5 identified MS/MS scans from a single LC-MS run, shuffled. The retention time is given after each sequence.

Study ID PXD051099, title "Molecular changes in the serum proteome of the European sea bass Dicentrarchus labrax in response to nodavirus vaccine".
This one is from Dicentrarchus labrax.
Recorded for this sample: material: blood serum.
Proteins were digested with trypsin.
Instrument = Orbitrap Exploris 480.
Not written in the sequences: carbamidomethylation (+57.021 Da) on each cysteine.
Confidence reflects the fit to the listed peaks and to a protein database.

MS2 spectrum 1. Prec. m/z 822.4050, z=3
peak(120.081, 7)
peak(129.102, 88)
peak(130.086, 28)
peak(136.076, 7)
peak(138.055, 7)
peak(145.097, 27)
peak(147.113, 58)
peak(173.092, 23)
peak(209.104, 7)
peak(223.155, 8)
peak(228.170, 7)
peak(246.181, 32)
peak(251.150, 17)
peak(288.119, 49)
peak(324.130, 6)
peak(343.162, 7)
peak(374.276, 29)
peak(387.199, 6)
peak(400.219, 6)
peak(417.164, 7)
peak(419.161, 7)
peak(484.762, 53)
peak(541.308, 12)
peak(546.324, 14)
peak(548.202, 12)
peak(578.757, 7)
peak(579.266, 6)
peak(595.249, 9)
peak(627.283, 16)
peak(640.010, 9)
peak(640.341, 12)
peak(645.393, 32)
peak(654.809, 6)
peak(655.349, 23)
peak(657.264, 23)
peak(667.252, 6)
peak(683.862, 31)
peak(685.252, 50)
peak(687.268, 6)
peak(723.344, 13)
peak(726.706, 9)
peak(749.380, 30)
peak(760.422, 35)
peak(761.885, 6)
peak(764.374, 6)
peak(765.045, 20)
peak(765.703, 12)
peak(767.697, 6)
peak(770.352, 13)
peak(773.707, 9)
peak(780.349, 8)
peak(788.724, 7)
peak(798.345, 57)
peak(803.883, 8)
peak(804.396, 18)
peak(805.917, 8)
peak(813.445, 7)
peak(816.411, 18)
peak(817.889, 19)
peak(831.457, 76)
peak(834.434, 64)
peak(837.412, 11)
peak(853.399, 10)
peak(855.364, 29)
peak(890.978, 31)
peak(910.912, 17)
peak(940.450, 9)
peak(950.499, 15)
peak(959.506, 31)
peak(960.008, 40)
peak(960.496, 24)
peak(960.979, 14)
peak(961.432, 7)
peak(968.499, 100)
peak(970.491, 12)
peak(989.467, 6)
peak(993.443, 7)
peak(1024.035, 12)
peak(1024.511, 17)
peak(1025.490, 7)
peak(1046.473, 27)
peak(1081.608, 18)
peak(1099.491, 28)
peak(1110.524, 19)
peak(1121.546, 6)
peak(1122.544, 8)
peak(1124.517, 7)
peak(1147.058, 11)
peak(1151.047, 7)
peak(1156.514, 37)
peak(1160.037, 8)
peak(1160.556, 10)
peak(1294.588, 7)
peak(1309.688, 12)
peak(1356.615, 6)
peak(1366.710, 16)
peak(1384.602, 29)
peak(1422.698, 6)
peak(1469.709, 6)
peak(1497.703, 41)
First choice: TADMEHLGIMGPMIHADVGDKVK
Confidence: 99%
Other candidates: none found
Annotation:
129.102: y1-H2O
130.086: y1-NH3
145.097: a2
147.113: y1
173.092: b2
209.104: HA internal
223.155: HL-CO internal
228.170: y2-H2O
246.181: y2
251.150: HL internal
288.119: b3
324.130: HAD internal
343.162: ADVG internal
374.276: y3
400.219: VGDK internal
417.164: MGPM internal
419.161: b4
484.762: y9²⁺
541.308: y10²⁺
546.324: y5
548.202: b5
578.757: b11²⁺
627.283: b12²⁺
645.393: y6
655.349: y12²⁺
657.264: a6
667.252: b6-H2O
683.862: y13²⁺
685.252: b6
726.706: y20³⁺
749.380: y14²⁺
760.422: y7
765.045: y21³⁺
770.352: a7
788.724: y22³⁺
798.345: b7
805.917: y15²⁺
813.445: y8-H2O
816.411: parent-H2O³⁺
831.457: y8
834.434: y16²⁺
853.399: b16²⁺
855.364: b8
890.978: y17²⁺
910.912: b17²⁺
950.499: y9-H2O
959.506: y18²⁺
960.008: y18²⁺ iso1
1024.035: y19²⁺
1046.473: b20²⁺
1081.608: y10
1099.491: b10
1110.524: b21²⁺
1147.058: y21²⁺
1151.047: b22-H2O²⁺
1156.514: b11
1160.037: b22²⁺
1309.688: y12
1356.615: a13
1366.710: y13
1384.602: b13
1497.703: b14
RT (min): 59.0

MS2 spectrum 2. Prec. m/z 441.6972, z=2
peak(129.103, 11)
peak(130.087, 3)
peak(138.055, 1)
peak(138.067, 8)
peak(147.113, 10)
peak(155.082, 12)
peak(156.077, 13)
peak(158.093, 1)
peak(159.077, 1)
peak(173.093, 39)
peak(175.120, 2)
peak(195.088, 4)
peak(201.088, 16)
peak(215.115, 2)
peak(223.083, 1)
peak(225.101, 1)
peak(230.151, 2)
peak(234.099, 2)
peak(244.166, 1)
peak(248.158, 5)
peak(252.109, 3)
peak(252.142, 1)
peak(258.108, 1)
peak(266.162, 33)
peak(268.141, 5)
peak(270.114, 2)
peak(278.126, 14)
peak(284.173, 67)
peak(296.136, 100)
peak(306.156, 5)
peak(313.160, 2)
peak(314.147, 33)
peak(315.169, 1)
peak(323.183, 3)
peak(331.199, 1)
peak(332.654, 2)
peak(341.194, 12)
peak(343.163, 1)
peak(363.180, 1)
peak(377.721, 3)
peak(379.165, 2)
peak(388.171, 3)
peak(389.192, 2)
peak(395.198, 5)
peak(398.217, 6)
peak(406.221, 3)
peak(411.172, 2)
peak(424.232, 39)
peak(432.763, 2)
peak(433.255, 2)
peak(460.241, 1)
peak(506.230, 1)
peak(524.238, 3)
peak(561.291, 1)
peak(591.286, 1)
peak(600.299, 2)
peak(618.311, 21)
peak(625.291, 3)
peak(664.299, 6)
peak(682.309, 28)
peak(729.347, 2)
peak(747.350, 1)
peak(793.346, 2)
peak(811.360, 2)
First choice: AEGTEM(ox)TK
Confidence: 99%
Other candidates: none found
Annotation:
129.103: y1-H2O
130.087: y1-NH3
147.113: y1
173.093: a2
201.088: b2
230.151: y2-H2O
248.158: y2
258.108: b3
331.199: y3-CH4SO
332.654: y6-H2O²⁺
395.198: y3
460.241: y4-CH4SO
506.230: y4-H2O
524.238: y4
561.291: y5-CH4SO
618.311: y6-CH4SO
625.291: y5
664.299: y6-H2O
682.309: y6
747.350: y7-CH4SO
793.346: y7-H2O
811.360: y7
RT (min): 12.6

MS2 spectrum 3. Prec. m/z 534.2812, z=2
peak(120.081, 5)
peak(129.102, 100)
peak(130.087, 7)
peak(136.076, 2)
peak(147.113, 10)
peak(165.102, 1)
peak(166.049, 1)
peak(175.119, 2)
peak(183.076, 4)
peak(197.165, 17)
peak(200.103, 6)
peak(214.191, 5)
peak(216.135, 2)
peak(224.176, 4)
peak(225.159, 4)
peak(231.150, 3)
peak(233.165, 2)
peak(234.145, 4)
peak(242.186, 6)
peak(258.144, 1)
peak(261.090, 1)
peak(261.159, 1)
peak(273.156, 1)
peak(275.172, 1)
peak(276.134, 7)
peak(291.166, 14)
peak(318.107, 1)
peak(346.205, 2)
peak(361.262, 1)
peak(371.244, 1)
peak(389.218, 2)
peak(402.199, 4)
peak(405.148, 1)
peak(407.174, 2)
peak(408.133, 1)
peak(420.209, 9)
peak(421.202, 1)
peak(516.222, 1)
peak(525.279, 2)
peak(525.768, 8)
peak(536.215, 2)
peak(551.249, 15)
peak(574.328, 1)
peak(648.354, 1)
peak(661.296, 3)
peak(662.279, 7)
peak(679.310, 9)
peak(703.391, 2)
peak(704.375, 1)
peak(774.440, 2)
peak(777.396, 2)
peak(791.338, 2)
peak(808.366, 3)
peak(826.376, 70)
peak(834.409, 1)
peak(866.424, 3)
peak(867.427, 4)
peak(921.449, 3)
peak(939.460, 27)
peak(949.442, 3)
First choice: KIFQMEGSK
Confidence: 99%
Other candidates: none found
Annotation:
120.081: F immonium
129.102: y1-H2O
130.087: y1-NH3
147.113: y1
214.191: a2
216.135: y2-H2O
224.176: b2-H2O
225.159: b2-NH3
233.165: IF-CO internal
234.145: y2
242.186: b2
261.090: ME internal
261.159: IF internal
273.156: y3-H2O
276.134: FQ internal
291.166: y3
361.262: a3
371.244: b3-H2O
389.218: IFQ internal
402.199: y4-H2O
407.174: FQM internal
420.209: y4
525.279: parent-H2O²⁺
525.768: parent-NH3²⁺
536.215: FQME internal
551.249: y5
648.354: b5
661.296: y6-H2O
662.279: y6-NH3
679.310: y6
777.396: b6
808.366: y7-H2O
826.376: y7
921.449: b8
939.460: y8
RT (min): 24.4

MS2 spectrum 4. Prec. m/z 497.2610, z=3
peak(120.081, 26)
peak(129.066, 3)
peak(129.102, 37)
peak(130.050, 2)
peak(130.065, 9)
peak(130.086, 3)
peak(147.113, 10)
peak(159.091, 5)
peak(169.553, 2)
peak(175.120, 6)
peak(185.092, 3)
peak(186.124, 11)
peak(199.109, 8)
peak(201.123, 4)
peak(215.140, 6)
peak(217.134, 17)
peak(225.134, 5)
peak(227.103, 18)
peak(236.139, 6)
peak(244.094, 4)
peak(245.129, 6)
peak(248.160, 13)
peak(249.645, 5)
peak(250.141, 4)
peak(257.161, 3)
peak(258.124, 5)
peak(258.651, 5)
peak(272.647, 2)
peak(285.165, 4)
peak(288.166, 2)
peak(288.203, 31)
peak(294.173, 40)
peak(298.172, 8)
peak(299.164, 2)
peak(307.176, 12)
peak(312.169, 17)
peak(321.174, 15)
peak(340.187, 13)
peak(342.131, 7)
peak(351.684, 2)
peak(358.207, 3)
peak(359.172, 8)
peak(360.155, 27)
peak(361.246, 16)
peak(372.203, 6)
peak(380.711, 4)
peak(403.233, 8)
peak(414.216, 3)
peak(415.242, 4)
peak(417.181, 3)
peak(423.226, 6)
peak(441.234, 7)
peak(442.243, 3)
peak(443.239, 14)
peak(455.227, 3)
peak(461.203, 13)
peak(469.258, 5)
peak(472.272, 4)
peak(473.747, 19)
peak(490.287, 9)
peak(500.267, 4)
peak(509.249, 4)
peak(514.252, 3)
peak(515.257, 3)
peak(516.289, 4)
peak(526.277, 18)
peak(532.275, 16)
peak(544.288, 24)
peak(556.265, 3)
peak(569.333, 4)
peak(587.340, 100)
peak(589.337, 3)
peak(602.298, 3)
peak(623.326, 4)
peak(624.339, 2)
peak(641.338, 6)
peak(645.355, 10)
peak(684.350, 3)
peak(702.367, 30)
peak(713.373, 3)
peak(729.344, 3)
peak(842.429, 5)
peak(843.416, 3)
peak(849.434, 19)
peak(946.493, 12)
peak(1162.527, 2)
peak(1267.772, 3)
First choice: GKWATPFDPELTK
Confidence: 99%
Other candidates: none found
Annotation:
120.081: F immonium
129.102: y1-H2O
130.086: y1-NH3
147.113: y1
159.091: W immonium
186.124: b2
199.109: TP internal
215.140: LT internal
217.134: PF-CO internal
227.103: PE internal
245.129: PF internal
248.160: y2
258.124: WA internal
272.647: b5²⁺
285.165: y5-H2O²⁺
294.173: y5²⁺
312.169: b6-H2O²⁺
321.174: b6²⁺
340.187: PEL internal
342.131: DPE internal
351.684: y6²⁺
359.172: WAT internal
360.155: PFD internal
361.246: y3
372.203: b3
415.242: a4
441.234: PELT internal
443.239: b4
461.203: TPFD internal
472.272: y4-H2O
473.747: y8²⁺
490.287: y4
516.289: a5
526.277: b5-H2O
544.288: b5
556.265: b10-H2O²⁺
569.333: y5-H2O
587.340: y5
623.326: b6-H2O
641.338: b6
684.350: y6-H2O
702.367: y6
849.434: y7
946.493: y8
Apparently also in the isolation window: IKDLENELEDIR (3+, m/z 496.26): y1 175.120, y2 288.203, y3 403.233, y4 532.275, y5 645.355, b7 842.429
RT (min): 56.1

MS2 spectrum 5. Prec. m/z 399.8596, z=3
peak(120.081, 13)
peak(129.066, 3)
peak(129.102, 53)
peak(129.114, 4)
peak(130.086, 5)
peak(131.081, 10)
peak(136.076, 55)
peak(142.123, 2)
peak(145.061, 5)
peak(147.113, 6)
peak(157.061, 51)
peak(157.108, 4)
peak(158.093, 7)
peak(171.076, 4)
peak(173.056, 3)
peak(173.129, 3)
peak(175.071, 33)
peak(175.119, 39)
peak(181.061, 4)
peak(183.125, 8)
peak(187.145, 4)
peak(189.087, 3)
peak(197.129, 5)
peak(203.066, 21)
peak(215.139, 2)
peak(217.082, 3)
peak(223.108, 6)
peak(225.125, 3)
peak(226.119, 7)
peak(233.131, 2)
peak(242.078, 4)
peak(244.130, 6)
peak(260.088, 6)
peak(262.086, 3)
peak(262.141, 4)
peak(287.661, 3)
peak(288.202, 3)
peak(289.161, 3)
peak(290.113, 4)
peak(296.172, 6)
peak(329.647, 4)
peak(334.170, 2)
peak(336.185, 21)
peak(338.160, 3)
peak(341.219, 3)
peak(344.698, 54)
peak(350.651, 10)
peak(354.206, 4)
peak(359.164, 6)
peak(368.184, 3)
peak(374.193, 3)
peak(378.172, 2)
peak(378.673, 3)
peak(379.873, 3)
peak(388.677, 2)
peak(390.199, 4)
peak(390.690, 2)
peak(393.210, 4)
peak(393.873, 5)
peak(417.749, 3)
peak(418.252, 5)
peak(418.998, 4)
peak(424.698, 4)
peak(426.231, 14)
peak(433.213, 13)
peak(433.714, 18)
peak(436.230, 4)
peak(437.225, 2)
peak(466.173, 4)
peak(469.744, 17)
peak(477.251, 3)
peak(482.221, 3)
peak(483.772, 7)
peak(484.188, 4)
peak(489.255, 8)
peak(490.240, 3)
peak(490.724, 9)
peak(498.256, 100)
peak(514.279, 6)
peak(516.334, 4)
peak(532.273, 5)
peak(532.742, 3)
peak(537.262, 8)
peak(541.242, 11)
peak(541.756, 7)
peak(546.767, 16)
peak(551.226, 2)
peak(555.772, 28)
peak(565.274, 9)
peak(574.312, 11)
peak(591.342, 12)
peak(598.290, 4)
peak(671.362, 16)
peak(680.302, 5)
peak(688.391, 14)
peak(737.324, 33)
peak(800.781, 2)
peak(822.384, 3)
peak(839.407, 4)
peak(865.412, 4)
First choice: SDGSYPPYRR
Confidence: 99%
Other candidates: none found
Annotation:
129.114: R immonium
136.076: Y immonium
145.061: GS internal
157.108: y1-H2O
158.093: y1-NH3
173.056: DG internal
175.071: a2
175.119: y1
203.066: b2
242.078: b3-H2O
260.088: b3
287.661: y4-NH3²⁺
296.172: y4²⁺
336.185: y5-NH3²⁺
344.698: y5²⁺
426.231: y6²⁺
469.744: y7²⁺
489.255: y8-H2O²⁺
498.256: y8²⁺
514.279: PPYR internal
546.767: y9-H2O²⁺
555.772: y9²⁺
574.312: y4-NH3
591.342: y4
671.362: y5-NH3
688.391: y5
Apparently also in the isolation window: LTDKGDEFNR (3+, m/z 398.86): b2 215.139, y2 289.161, y3 436.230, y4 565.274, y5 680.302, y6 737.324, y7 865.412
RT (min): 19.5